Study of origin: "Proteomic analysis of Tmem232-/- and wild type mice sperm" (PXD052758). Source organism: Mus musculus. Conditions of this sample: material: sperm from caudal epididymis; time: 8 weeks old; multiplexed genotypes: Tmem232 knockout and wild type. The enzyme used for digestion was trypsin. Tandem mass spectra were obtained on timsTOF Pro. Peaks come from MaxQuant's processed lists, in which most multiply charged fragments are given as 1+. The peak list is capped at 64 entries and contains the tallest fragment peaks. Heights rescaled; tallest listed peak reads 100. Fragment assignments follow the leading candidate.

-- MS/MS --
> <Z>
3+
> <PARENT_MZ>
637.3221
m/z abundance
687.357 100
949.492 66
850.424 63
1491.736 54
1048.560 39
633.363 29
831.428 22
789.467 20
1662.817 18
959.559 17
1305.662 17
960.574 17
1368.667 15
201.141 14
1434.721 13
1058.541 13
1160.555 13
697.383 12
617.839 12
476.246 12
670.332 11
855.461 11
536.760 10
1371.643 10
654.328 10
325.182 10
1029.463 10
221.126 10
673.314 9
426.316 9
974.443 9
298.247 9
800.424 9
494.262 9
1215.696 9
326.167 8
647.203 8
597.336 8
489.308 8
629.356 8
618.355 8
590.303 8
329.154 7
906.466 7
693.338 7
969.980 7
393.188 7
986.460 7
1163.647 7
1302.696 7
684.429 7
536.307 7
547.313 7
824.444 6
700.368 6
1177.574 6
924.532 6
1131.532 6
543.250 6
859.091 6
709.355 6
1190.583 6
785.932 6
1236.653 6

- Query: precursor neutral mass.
  A neutral mass of 1908.944 Da follows from (m/z − 1.00728) × 3.

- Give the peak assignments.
  536.307: y4, 633.363: y5 +P, 789.467: y6 +R, 959.559: y8 +GL, 1305.662: y11 +ADC[Carbamidomethyl], 1434.721: y12 +E, 1491.736: y13 +G, 831.428: y15 2+ +GL, 476.246: b5, 709.355: y12-NH3 2+, 221.126: a2

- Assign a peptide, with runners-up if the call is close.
  TFGLGEADC[Carbamidomethyl]GLRPLFEK
Match confidence: 99%
Next best: -

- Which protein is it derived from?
  Prothrombin (F2, P19221), residues 325 to 341.

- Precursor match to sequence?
  Since the calculated m/z is 637.3207, the error works out to +2.1 ppm.

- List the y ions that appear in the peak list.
  y4, y5, y6, y8, y11, y12, y13 and y15.